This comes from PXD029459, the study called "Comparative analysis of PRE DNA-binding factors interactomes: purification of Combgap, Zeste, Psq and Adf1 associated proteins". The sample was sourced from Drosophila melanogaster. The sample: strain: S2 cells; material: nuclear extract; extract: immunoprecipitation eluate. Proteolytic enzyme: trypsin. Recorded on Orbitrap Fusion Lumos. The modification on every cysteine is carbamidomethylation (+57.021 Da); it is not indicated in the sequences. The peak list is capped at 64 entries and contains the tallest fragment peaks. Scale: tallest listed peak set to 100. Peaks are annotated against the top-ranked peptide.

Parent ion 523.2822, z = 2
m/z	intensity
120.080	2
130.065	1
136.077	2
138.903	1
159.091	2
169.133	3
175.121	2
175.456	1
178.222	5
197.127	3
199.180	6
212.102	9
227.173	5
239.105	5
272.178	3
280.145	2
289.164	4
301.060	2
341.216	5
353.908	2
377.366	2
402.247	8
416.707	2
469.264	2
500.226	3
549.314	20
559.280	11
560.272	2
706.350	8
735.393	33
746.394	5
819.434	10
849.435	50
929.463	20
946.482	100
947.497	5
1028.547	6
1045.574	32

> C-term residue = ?
It is arginine (R).

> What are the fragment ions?
  946.48 y7
  849.44 y6
  735.39 y5
  549.31 y4
  929.46 y7-NH3
  212.10 int. PN
  402.25 y3
  289.16 y2
  169.13 a2
  197.13 b2
  175.12 y1
  159.09 imm. W
  416.71 y6-NH3^2
  120.08 imm. F

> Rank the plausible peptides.
VPNWFLNR 99%